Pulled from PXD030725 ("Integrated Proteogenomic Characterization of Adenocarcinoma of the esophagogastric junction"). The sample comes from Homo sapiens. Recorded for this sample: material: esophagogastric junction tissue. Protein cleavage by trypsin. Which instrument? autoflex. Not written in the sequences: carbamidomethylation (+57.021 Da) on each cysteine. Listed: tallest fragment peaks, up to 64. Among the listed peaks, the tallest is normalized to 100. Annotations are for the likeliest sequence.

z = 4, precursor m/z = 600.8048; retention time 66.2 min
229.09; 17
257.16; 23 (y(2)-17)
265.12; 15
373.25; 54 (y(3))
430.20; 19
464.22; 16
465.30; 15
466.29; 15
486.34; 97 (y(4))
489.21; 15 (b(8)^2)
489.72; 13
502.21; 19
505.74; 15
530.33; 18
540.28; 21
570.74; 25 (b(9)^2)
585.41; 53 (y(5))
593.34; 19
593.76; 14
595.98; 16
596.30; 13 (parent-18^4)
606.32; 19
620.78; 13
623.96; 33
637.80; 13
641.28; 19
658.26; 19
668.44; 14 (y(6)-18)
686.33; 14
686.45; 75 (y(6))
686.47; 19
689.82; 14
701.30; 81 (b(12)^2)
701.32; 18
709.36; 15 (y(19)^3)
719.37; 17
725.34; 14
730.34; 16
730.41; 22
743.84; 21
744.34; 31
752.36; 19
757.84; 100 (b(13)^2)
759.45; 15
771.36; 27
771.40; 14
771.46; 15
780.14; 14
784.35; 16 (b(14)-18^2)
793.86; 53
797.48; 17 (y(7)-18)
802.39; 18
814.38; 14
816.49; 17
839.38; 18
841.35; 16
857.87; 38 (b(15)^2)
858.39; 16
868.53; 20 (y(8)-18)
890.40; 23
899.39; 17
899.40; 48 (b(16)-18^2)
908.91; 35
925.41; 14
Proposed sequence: HHSDLYSHYFGGLAETVLVVR - 0.90
Elemental formula: C110H162N30O31
Calculated monoisotopic mass: 2399.2022 Da
Precursor mass error: -5.0 ppm
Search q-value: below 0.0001
Protein's organism: Homo sapiens
Precursor neutral mass: 2399.190 Da